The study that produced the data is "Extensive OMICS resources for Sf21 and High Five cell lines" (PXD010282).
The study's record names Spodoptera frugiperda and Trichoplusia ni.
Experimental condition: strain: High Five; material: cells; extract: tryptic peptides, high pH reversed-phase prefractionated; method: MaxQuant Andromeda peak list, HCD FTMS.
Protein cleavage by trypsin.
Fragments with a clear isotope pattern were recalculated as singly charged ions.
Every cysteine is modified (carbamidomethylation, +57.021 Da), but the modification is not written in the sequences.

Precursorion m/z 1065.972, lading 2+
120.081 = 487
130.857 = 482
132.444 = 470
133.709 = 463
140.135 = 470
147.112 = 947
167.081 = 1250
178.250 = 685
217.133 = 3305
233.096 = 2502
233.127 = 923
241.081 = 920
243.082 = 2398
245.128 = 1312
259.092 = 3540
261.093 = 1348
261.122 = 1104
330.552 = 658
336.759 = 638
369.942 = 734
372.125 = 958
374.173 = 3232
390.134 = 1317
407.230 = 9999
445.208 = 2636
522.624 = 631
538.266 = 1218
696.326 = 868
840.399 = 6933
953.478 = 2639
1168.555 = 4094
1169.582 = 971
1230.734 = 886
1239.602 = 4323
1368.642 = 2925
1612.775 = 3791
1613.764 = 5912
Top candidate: EMEEPFEASQIGSSAMPYK [firm, 99%]
Formula: C92H139N21O33S2; Calculated mass: 2129.9286 Da; Matched intensity: 89%; Order not shown by the fragments: E1-M2, P5-F6, S9-Q10, G12-S13, S14-A15, P17-Y18
Peak assignments: 120.081 imm F, 147.112 y1, 217.133 internal PF-CO, 233.096 a2, 233.127 internal PY-CO, 241.081 internal EE-H2O, 243.082 b2-H2O, 245.128 internal PF, 259.092 internal EE, 261.093 b2, 261.122 internal PY, 372.125 b3-H2O, 374.173 internal EPF, 390.134 b3, 407.230 y3, 445.208 internal PFEA, 538.266 y4, 696.326 y6, 840.399 y8, 953.478 y9, 1168.555 y11, 1239.602 y12, 1368.642 y13, 1612.775 y15, 1613.764 y15 isotope